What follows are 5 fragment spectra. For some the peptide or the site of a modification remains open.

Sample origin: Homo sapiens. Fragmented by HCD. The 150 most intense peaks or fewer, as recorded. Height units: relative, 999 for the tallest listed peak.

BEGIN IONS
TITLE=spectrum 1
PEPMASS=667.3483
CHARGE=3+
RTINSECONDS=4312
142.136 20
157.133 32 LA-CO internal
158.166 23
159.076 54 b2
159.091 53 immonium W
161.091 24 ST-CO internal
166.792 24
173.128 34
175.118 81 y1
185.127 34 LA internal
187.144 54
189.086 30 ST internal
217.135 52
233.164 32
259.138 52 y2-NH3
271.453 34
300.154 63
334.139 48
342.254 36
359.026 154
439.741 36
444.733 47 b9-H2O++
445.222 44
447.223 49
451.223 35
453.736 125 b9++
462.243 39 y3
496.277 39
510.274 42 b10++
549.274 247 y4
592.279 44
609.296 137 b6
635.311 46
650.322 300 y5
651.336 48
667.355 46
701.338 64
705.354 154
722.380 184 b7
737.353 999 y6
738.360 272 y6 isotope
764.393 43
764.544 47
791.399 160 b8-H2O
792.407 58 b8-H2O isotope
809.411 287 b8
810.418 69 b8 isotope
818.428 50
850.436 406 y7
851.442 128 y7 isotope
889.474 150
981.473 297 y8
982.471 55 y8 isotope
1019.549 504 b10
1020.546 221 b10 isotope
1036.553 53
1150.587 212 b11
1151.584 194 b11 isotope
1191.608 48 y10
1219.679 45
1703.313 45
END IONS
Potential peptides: {"TGLAEHLSPLMLSTSWTR": 0.99}
PTMs: none
Precursor error: +1.7 ppm
Species: Homo sapiens
Stretches of unproven order: T1-G2, L3-H6, W16-T17

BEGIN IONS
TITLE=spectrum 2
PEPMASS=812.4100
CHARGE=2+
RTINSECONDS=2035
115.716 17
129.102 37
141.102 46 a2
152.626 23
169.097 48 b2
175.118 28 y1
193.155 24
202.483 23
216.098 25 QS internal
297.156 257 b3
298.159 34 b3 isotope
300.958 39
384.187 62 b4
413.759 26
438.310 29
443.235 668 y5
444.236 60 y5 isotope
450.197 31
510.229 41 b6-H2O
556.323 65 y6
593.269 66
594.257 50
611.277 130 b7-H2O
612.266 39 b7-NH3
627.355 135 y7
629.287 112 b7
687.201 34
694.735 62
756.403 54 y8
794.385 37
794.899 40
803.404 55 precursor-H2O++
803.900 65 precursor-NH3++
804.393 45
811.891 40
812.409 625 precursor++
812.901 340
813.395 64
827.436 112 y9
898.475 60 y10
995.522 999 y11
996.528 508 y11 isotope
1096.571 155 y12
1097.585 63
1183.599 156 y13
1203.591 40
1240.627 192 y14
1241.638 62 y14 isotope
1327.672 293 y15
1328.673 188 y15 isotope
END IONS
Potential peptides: {"PAQSGSTPAAEALPGGGR": 0.99}
PTMs: none
Precursor error: +2.6 ppm
Species: Homo sapiens
Stretches of unproven order: P1-A2, P14-G17

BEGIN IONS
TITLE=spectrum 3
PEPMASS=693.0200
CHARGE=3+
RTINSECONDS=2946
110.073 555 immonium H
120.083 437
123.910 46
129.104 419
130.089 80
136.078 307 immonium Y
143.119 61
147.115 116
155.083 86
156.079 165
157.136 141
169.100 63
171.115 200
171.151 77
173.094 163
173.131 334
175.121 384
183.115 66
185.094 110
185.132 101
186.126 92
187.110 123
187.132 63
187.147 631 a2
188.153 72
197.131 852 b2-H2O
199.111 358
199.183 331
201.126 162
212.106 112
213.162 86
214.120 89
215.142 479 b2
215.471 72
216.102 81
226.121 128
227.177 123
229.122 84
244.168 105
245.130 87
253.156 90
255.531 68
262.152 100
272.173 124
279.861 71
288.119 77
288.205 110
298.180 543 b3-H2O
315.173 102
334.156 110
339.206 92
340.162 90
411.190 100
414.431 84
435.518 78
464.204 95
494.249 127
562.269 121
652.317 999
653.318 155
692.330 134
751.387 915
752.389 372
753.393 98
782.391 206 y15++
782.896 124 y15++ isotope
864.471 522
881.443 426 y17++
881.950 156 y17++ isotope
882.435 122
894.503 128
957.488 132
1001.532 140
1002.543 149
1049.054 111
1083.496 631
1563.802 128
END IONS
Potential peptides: {"LTTPTYGDLNHLVSATMSGV": 0.60}

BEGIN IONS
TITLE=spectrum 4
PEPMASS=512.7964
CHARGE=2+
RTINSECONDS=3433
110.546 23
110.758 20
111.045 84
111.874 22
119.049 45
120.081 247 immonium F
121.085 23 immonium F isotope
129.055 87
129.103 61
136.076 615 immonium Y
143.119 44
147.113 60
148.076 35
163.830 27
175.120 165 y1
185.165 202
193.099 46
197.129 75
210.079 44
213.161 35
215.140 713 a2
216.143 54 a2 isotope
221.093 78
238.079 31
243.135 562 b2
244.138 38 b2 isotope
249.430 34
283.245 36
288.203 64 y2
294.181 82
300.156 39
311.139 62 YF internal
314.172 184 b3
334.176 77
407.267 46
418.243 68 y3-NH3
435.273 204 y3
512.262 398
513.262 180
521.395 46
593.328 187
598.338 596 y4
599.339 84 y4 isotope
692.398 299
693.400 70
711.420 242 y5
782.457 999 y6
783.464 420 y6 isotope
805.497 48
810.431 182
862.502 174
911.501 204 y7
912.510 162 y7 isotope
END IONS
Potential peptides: {"LEALYFLR": 0.99}
PTMs: none
Precursor error: +2.9 ppm
Species: Homo sapiens
Stretches of unproven order: none
Another precursor seems to contribute: YGIVADLFK, charge 2, m/z 513.29; its peaks: 147.113 is y1, 221.093 is b2, 294.181 is y2, 334.176 is b3, 407.267 is y3, 593.328 is y5, 692.398 is y6, 862.502 is y8

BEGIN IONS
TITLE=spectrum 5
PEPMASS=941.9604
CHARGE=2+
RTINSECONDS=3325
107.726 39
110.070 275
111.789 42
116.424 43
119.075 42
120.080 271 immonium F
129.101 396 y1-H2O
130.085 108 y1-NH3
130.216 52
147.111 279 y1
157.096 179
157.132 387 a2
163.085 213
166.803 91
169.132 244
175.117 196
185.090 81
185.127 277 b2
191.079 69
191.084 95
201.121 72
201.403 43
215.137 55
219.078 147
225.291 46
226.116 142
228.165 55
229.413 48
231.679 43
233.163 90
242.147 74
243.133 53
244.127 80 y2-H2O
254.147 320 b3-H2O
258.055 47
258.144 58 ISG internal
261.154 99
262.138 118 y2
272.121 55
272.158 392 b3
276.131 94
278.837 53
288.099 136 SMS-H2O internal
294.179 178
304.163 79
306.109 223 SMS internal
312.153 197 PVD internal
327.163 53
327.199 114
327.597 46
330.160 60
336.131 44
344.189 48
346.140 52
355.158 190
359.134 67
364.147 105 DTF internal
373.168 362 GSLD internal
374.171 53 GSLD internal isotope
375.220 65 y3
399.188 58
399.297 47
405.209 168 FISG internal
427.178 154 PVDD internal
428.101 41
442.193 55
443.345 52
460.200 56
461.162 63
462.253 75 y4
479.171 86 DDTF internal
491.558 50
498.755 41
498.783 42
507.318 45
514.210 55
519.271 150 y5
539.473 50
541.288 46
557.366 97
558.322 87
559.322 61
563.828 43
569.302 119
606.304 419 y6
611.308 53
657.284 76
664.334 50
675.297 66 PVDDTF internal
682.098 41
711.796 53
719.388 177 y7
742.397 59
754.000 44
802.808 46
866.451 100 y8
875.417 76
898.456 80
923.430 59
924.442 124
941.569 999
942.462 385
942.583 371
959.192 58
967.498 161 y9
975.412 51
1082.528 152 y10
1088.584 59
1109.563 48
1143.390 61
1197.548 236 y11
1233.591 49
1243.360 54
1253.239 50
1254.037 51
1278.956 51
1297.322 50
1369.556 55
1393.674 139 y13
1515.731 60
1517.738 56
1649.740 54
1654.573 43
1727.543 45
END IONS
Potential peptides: {"ALSMSPVDDTFISGSLDK": 0.99}
PTMs: none
Precursor error: +1.7 ppm
Species: Homo sapiens
Stretches of unproven order: A1-L2, M4-S5, P6-V7